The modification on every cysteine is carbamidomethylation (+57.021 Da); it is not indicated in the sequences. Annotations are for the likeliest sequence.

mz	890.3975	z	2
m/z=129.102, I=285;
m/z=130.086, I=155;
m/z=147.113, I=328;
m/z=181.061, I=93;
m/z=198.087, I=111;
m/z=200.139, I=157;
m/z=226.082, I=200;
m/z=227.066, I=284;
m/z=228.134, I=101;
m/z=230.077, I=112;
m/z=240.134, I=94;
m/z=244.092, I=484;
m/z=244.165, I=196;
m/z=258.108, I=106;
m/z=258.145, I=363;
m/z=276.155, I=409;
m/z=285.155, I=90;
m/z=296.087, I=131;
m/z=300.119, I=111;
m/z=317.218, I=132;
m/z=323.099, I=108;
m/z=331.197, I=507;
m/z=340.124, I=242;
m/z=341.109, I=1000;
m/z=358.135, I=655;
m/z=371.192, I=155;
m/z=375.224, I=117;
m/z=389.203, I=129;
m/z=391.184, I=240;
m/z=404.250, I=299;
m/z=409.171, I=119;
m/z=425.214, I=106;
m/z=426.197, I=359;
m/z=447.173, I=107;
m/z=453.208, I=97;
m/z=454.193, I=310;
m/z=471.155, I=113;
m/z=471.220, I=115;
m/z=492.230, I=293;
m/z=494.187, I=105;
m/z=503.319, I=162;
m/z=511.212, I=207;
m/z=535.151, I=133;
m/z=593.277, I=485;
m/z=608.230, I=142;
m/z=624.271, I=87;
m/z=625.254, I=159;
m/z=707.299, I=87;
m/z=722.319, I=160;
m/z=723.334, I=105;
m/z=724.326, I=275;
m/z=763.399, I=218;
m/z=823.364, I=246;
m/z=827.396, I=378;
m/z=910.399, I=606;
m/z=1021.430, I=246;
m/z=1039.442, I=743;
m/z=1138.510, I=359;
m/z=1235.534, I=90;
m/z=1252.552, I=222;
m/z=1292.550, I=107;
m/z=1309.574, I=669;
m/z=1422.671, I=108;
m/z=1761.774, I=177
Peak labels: y1 147.11; y2 276.16; y3 391.18; y4 492.23; y5 593.28; y6 722.32; y7 823.36; y8 910.40; y9 1039.44; y10 1138.51; y11 1252.55; y12 1309.57; y13 1422.67; b2 244.09; b3 358.14; b4 471.22; y1-H2O 129.10; y1-NH3 130.09; y2-H2O 258.15; y9-H2O 1021.43; y11-NH3 1235.53; y12-NH3 1292.55; b2-H2O 226.08; b2-NH3 227.07; b3-H2O 340.12; b3-NH3 341.11; b4-H2O 453.21; b4-NH3 454.19; b5-NH3 511.21; b6-H2O 624.27; b6-NH3 625.25; b7-NH3 724.33; NL-CO internal 200.14; NL internal 228.13; DN internal 230.08; NLG internal 285.16; ESTE internal 447.17
Sequence: QDNLGNVESTETTDEK
Match confidence: 99%
PTMs: none
Calculated monoisotopic mass: 1778.7806 Da
Precursor mass error: -0.1 ppm
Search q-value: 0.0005
Precursor neutral mass: 1778.780 Da
Order not fixed by the main ion series: Q1-D2

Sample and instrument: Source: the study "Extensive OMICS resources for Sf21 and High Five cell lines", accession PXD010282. The study's record names Spodoptera frugiperda and Trichoplusia ni. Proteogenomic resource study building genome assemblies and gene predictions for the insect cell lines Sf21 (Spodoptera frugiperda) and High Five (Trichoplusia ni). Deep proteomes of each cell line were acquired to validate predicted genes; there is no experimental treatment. Peptides were produced with trypsin as the protease. Processing: isotope clusters collapsed and converted to charge 1; other peaks left as measured.